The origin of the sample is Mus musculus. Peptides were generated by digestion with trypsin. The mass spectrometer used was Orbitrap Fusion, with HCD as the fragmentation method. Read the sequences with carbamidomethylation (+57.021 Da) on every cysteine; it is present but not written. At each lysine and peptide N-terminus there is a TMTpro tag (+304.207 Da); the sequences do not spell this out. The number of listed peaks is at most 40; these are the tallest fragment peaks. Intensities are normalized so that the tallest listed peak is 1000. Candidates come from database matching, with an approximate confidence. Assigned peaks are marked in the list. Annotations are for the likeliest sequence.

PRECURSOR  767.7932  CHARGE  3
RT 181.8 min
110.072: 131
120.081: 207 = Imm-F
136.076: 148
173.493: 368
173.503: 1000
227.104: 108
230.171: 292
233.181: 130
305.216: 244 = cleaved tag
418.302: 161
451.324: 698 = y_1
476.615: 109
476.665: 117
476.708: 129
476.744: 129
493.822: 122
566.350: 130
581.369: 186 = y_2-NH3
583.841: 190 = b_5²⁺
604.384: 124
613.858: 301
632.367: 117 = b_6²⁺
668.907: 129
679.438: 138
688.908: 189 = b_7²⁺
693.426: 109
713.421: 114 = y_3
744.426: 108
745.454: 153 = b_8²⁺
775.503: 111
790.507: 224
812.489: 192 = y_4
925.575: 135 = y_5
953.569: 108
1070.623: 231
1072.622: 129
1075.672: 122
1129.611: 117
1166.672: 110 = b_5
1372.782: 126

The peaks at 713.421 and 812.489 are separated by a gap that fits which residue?
Measured gap 99.068 versus residue mass 99.068: a match to valine (V).

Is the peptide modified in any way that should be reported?
No.

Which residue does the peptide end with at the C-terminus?
That is lysine (K).

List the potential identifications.
EGNKEPILVDFK
Confidence: good, 95%

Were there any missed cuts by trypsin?
Uncut after K4; total 1.

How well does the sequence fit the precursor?
From the calculated m/z, 767.7927, an error of +0.7 ppm follows.

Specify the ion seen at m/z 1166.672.
Assignment for m/z 1166.672: b_5, i.e. the first 5 residues (EGNKE), charge 1+.

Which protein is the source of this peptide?
Protein SON (Son, Q9QX47), residues 2347 to 2358.